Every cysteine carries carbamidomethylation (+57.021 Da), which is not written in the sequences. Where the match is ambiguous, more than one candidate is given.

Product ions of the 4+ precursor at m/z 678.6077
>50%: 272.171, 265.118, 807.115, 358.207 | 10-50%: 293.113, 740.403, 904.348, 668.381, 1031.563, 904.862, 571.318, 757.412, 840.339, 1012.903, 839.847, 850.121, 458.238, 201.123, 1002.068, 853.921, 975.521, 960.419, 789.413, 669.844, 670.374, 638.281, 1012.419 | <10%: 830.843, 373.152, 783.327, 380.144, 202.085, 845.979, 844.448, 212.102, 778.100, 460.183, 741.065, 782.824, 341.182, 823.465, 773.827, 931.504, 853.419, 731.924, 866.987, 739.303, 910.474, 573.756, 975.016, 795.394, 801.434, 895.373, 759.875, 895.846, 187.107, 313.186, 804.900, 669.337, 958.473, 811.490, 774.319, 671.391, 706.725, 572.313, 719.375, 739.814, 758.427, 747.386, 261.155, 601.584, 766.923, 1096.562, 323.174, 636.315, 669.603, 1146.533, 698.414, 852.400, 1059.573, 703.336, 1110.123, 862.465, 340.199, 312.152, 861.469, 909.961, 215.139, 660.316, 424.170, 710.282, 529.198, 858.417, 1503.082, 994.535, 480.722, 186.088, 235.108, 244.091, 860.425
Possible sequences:
1. YESLTDPSKLDSGKELHINIIPNK (weak, 50%)
2. YESLTDPSKLDSGKELHINLIPNK (weak, 50%)
Mass alone cannot separate the I and L versions.
Ion assignments (first sequence): a2 = 265.118, y22^3+ = 807.115, y3 = 358.207, b2 = 293.113, y20^3+ = 740.403, y18^3+ = 668.381, y23^3+ = 850.121, y18^2+ = 1002.068, b3 = 380.144, y15^2+ = 845.979, y21^3+ = 778.100, y3-17 = 341.182, y13^2+ = 731.924, int PSK = 313.186, y7 = 811.490, y19^3+ = 706.725, y2 = 261.155, y6 = 698.414, y19^2+ = 1059.573, y20^2+ = 1110.123, y3-18 = 340.199

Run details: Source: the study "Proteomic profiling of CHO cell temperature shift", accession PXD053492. Taxon: Cricetulus griseus. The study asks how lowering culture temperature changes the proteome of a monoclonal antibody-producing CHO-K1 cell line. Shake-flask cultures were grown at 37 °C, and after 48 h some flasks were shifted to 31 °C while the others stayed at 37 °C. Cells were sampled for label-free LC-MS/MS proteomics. Experimental condition: strain: CHO-K1 (monoclonal antibody producing); material: cells; medium: SFM-II; treatment: temperature shift to 31 °C. Proteins were cut into peptides with trypsin. The fragmentation method was HCD, and the measurements were made on Orbitrap Eclipse.